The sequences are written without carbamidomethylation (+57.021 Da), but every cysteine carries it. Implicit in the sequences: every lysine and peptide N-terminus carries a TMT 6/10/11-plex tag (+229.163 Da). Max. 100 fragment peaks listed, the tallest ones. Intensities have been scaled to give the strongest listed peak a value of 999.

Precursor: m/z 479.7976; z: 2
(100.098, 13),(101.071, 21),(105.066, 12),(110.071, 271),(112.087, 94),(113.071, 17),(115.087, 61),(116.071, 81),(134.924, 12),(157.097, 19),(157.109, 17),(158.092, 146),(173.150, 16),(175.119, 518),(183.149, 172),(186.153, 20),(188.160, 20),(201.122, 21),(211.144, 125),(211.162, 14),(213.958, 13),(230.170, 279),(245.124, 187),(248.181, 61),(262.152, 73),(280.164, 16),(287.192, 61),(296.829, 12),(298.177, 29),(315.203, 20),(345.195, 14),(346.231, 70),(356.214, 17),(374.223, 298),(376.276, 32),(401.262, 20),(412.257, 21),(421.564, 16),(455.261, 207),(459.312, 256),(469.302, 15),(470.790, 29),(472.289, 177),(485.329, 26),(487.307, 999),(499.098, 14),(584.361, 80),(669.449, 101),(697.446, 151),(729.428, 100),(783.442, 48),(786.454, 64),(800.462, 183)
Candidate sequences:
- GSIPISR | very likely, 95%
Modifications: only the fixed ones | Formula: C39[13C]4H76N11[15N]O12 | Intensity explained: 77% | Bonds covered: 6 of 6 | Precursor neutral mass: 957.581 Da | Order not shown by the fragments: none
Matched peaks: 112.087 -> Imm-R-NH3; 157.109 -> y1-H2O; 158.092 -> y1-NH3; 175.119 -> y1; 183.149 -> int. IP-CO; 201.122 -> int. SI; 211.144 -> int. IP; 230.170 -> intact tag; 245.124 -> y2-NH3; 262.152 -> y2; 280.164 -> int. SIP-H2O; 287.192 -> b1; 298.177 -> int. SIP; 346.231 -> a2; 356.214 -> b2-H2O; 374.223 -> b2; 455.261 -> y4-NH3; 459.312 -> a3; 469.302 -> b3-H2O; 470.790 -> p-H2O++; 472.289 -> y4; 487.307 -> b3; 584.361 -> b4; 669.449 -> a5; 697.446 -> b5

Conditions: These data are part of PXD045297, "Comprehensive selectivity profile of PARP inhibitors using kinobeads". Source organism: Homo sapiens. The sample: material: lysate mix of HEK293, K-562, HepG2 cells and placenta; method: kinobeads pull-down, TMT labelled. Digest: trypsin.